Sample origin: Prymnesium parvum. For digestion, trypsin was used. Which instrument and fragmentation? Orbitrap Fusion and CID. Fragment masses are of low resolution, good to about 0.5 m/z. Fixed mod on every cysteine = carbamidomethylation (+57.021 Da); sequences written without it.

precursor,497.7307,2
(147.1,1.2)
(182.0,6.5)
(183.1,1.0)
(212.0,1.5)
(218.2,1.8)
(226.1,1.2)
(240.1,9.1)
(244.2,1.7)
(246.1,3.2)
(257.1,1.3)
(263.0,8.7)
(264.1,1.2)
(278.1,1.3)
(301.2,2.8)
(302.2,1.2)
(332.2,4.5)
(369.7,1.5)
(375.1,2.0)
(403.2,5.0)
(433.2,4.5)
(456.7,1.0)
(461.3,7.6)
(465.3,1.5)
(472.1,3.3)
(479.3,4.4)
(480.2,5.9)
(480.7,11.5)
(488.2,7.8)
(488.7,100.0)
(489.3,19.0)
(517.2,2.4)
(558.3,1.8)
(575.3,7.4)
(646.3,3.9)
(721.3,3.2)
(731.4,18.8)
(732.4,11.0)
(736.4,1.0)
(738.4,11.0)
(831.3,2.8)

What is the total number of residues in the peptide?
Residue count: 8.

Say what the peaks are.
332.2 y3
461.3 y4
575.3 y5
738.4 y6
721.3 y6-NH3
240.1 b2-NH3
403.2 b3-NH3
517.2 b4-NH3
646.3 b5-NH3
831.3 b7-NH3
488.7 precursor-H2O^2+

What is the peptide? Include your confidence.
{"QQYNENAK": "99%"}